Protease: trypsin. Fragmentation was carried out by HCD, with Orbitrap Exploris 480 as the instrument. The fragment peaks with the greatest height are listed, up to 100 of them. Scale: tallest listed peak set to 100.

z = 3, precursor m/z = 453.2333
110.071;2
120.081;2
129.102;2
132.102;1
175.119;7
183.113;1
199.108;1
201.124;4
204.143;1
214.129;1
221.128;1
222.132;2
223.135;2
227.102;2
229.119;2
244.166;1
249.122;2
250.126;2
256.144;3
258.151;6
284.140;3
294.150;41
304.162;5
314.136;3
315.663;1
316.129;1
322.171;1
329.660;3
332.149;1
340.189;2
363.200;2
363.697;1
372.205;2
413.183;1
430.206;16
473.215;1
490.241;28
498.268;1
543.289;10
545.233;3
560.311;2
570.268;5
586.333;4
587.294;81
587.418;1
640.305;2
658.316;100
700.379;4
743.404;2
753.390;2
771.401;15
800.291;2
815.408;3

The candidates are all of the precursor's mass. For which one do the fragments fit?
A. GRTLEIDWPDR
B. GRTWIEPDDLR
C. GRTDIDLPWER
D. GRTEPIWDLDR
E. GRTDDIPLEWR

C, sequence GRTDIDLPWER.

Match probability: 0.99
Labelled peaks: 175.119 (y1), 201.124 (internal DI-CO), 214.129 (b2), 229.119 (internal DI), 256.144 (internal PW-CO), 284.140 (internal PW), 294.150 (y4++), 304.162 (y2), 316.129 (internal WE), 329.660 (b6++), 413.183 (b4-NH3), 430.206 (b4), 473.215 (y3-NH3), 490.241 (y3), 543.289 (b5), 570.268 (y4-NH3), 587.294 (y4), 640.305 (b6-H2O), 658.316 (b6), 700.379 (y5), 743.404 (a7), 753.390 (b7-H2O), 771.401 (b7), 815.408 (y6)